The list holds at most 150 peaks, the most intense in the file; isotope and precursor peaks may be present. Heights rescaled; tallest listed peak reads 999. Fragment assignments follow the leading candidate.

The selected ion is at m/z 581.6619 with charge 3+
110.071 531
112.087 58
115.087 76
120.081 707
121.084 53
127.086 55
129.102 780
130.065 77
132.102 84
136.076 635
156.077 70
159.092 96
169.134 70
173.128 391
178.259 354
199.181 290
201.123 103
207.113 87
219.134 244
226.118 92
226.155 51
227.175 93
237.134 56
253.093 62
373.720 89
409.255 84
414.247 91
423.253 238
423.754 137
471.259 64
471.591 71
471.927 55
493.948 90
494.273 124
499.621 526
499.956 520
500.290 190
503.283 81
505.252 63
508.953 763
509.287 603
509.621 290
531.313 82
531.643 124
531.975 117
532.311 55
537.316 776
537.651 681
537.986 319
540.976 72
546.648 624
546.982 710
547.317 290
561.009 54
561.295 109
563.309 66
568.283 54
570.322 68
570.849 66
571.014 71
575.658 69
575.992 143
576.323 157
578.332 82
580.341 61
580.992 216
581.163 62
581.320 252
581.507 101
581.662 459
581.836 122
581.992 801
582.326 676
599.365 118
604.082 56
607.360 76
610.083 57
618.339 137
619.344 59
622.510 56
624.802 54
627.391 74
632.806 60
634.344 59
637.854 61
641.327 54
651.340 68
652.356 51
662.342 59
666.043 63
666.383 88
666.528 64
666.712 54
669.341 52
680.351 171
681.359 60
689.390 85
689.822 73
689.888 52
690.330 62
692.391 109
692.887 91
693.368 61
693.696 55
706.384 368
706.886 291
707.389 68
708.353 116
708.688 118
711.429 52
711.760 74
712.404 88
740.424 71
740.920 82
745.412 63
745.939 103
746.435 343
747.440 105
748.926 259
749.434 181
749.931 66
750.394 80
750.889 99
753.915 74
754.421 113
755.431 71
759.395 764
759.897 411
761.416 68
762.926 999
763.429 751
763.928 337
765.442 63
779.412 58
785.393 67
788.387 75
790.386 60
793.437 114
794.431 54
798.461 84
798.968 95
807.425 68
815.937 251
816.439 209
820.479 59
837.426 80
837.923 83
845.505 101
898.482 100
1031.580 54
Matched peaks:
219.134 y2
712.404 y6
898.482 y7
798.461 y13^2+
505.252 b4
618.339 b5
746.435 b6
373.720 b6^2+
845.505 b7
423.253 b7^2+
1031.580 b8
637.854 b10^2+
706.384 b11^2+
762.926 b12^2+
201.123 y2-H2O
745.939 y12-H2O^2+
414.247 b7-H2O^2+
753.915 b12-H2O^2+
754.421 b12-NH3^2+
207.113 a2
575.658 prec-H2O^3+
575.992 prec-NH3^3+
581.662 prec^3+
494.273 internal-KDHL
110.071 imm. H
112.087 imm. R-NH3
120.081 imm. F
159.092 imm. W
121.084 imm. F isotope
423.754 b7^2+ isotope
576.323 prec-NH3^3+ isotope
581.992 prec^3+ isotope
582.326 prec^3+ 2nd isotope
619.344 b5 isotope
706.886 b11^2+ isotope
707.389 b11^2+ 2nd isotope
747.440 b6 isotope
763.429 b12^2+ isotope
763.928 b12^2+ 2nd isotope
798.968 y13^2+ isotope
Peptide matches:
  FSNRIKVWKDHLIS (prob. 99%)
Elemental formula: C81H127N23O20; Precursor mass error: +0.6 ppm; Explained intensity: 34%; Cleavages seen: 9 of 13; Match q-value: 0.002; Protein match: Inter-alpha-trypsin inhibitor heavy chain H5 (ITIH5, Q86UX2); Location: 336-349; Protein's organism: Homo sapiens; Precursor neutral mass: 1741.964 Da; Residues the ladder does not order: S2-R4, K9-D10, I13-S14

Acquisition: Source species: Homo sapiens. Sample conditions: material: brain tumor tissue; clinical group: medulloblastoma; extract: HLA class II immunoprecipitation (Tü39 and L243). The peptides were not produced by a protease digestion step. Acquisition details: instrument Orbitrap Fusion Lumos, fragmentation HCD.